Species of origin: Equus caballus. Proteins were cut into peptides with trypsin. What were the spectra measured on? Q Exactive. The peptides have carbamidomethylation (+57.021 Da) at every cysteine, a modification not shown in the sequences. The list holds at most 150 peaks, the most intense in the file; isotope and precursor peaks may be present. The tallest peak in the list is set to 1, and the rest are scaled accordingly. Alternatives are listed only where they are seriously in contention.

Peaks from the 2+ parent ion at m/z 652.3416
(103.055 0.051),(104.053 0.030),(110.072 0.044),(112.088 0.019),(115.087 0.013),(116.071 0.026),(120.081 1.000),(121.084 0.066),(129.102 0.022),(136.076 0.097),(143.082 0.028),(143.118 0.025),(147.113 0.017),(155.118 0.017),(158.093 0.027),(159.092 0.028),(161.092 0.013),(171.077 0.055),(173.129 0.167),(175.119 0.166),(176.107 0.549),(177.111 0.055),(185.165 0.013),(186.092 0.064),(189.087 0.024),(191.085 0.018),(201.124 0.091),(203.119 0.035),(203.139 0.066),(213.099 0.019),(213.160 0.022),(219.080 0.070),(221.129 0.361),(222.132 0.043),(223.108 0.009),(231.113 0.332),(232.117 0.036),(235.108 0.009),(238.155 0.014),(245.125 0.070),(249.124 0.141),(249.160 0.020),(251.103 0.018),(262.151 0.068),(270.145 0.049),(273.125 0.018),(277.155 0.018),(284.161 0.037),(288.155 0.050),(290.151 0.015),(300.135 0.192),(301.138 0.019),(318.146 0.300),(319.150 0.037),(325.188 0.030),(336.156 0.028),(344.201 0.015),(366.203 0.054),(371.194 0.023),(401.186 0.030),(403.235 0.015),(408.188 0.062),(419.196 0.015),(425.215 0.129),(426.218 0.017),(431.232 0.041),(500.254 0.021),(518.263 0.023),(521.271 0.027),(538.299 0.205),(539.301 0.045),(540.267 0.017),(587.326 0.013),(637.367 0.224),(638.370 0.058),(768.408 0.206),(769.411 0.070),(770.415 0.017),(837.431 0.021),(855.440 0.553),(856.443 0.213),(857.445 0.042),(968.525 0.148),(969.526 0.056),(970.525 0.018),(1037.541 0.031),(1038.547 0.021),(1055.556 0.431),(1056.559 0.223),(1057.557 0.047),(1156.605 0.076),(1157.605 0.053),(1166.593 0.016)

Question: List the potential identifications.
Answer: FTSLSMVLYSR (0.99)

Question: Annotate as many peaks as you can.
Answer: imm. M = 104.053, imm. R-NH3 = 112.088, imm. F = 120.081, imm. F M+1 = 121.084, imm. Y = 136.076, y1-NH3 = 158.093, internal TS-CO = 161.092, internal TS-H2O = 171.077, internal SL-CO = 173.129, y1 = 175.119, internal VL-CO = 185.165, internal TS = 189.087, internal SM-CO = 191.085, internal SL = 201.124, internal VL = 213.160, internal SM = 219.080, a2 = 221.129, a2 M+1 = 222.132, internal YS-CO = 223.108, b2-H2O = 231.113, b2-H2O M+1 = 232.117, y2-NH3 = 245.125, b2 = 249.124, internal LY-CO = 249.160, internal YS = 251.103, y2 = 262.151, internal SLS-H2O = 270.145, internal LY = 277.155, internal SLS = 288.155, b3-H2O = 318.146, b3-H2O M+1 = 319.150, b3 = 336.156, internal MVL = 344.201, y3-NH3 = 408.188, internal SLSM = 419.196, y3 = 425.215, y3 M+1 = 426.218, b4-H2O = 431.232, b5-H2O = 518.263, y4-NH3 = 521.271, y4 = 538.299, y4 M+1 = 539.301, y5 = 637.367, y5 M+1 = 638.370, y6 = 768.408, y6 M+1 = 769.411, y6 M+2 = 770.415, y7-H2O = 837.431, y7 = 855.440, y7 M+1 = 856.443, y7 M+2 = 857.445, y8 = 968.525, y8 M+1 = 969.526, y8 M+2 = 970.525, y9-H2O = 1037.541, y9-H2O M+1 = 1038.547, y9 = 1055.556, y9 M+1 = 1056.559, y9 M+2 = 1057.557, y10 = 1156.605, y10 M+1 = 1157.605

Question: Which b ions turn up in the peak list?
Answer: b2 and b3.